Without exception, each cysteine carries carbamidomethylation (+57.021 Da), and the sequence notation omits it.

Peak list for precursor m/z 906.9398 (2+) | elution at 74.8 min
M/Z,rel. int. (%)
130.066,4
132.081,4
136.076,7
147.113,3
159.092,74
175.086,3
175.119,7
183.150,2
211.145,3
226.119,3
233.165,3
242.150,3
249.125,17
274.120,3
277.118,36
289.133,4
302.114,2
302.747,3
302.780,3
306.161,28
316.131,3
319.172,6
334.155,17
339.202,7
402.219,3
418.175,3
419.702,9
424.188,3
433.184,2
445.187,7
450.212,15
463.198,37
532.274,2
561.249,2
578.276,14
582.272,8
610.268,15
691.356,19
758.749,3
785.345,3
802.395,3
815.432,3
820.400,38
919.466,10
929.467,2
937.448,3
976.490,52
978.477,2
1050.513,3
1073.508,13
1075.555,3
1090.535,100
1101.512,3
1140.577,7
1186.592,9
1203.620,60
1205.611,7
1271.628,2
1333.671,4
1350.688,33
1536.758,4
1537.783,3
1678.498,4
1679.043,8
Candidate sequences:
#1 FEWFINGVELQMGSR [99%]
Modifications: none | Formula: C83H121N21O23S | Precursor mass error: -0.8 ppm | Measured neutral mass: 1811.865 Da | Stretches of unproven order: F1-E2, G13-S14
Annotated peaks: y1 at 175.119, y3 at 319.172, y4 at 450.212, y5 at 578.276, y6 at 691.356, y7 at 820.400, y8 at 919.466, y9 at 976.490, y10 at 1090.535, y11 at 1203.620, y12 at 1350.688, y13 at 1536.758, b2 at 277.118, b3 at 463.198, b4 at 610.268, y4-NH3 at 433.184, y5-NH3 at 561.249, y7-H2O at 802.395, y10-NH3 at 1073.508, y11-NH3 at 1186.592, y12-NH3 at 1333.671, b3-H2O at 445.187, a2 at 249.125, a4 at 582.272, int(LQ) at 242.150, int(WF-CO) at 306.161, int(EW) at 316.131, int(WF) at 334.155, immonium W at 159.092

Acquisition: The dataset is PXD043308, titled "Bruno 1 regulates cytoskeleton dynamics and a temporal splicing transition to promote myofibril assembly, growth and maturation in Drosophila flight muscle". This one is from Drosophila melanogaster. Experimental condition: material: flight muscle. Digestion protease: trypsin. Acquired on Q Exactive HF with HCD.